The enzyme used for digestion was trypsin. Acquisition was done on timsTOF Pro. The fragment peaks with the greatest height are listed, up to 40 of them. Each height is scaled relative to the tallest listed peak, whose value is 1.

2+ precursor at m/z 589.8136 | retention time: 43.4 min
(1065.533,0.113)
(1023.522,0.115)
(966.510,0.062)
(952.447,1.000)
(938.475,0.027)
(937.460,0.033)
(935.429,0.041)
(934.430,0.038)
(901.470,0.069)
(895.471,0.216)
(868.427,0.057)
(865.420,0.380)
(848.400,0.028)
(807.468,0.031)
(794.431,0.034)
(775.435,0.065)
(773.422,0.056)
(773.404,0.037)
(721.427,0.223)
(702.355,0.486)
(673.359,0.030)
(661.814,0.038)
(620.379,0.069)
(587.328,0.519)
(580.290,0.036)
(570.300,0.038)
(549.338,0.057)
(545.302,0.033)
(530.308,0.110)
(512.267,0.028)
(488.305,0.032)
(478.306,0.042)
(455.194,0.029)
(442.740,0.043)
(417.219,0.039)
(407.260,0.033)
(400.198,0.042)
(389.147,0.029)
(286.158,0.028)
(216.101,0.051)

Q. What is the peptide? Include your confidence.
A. LLSYDGLNQR
Match confidence: 0.99

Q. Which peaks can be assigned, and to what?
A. 400.198 -> y3-17; 417.219 -> y3; 530.308 -> y4; 570.300 -> y5-17; 587.328 -> y5; 702.355 -> y6; 848.400 -> y7-17; 865.420 -> y7; 934.430 -> y8-18; 935.429 -> y8-17; 952.447 -> y8; 1065.533 -> y9

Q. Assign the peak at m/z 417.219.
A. m/z 417.219 is due to y3, that is, the last 3 residues (NQR), charge 1+.

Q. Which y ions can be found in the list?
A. y3, y4, y5, y6, y7, y8 and y9.

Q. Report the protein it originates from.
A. Mammalian ependymin-related protein 1 (EPDR1, Q9UM22), residues 66 to 75.

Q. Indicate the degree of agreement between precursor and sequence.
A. Calc. m/z 589.8118, error +3.0 ppm.